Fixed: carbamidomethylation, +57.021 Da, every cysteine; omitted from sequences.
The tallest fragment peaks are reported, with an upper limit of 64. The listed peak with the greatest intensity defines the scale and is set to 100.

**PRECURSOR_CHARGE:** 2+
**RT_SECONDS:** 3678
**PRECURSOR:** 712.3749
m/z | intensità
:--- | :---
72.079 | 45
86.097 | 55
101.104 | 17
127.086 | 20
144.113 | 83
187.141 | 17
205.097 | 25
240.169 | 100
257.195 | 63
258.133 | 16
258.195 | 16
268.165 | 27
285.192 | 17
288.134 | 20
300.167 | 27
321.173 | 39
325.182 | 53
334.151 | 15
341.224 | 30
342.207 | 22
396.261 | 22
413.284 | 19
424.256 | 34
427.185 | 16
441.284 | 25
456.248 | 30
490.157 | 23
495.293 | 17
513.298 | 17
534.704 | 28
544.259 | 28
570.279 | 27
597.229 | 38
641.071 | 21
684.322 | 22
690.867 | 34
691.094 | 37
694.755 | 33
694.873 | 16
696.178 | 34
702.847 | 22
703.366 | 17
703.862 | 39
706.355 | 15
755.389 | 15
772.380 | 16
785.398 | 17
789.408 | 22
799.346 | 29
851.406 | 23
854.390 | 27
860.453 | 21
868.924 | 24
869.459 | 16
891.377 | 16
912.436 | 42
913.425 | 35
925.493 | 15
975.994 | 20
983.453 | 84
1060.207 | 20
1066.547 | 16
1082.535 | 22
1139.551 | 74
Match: K[+43.0058]IGVAIDFSESSK
Reliability: 90%
Formula: C62H102N16O22
Calculated mass: 1422.7355 Da
Precursor mass error: -0.1 ppm
Cleavages seen: 7 of 12
Protein: UspA domain-containing protein (L484_023651, W9RS34)
Protein positions: 6-18
Precursor neutral mass: 1422.735 Da
Ions assigned:
983.45,y9
144.11,a1
1139.55,y11
257.20,a2
86.10,imm L/I
325.18,b3-NH3
72.08,imm V
912.44,y8
703.86,p-NH3++
321.17,y3
424.26,b4-NH3
799.35,y7
570.28,y11++
268.17,b2-NH3
441.28,b4
1082.54,y10
684.32,y6
342.21,b3
413.28,a4
285.19,b2
495.29,b5-NH3
703.37,p-H2O++
334.15,y6-NH3++

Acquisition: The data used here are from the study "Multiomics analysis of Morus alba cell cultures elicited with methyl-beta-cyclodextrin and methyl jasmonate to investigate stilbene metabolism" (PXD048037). The sample was obtained from Morus alba. Sample conditions: material: suspension culture cells; extract: total protein, phenol extraction, tryptic digest. Proteins were digested with trypsin. How were the spectra acquired? On 6550 iFunnel Q-TOF LC/MS, using CID.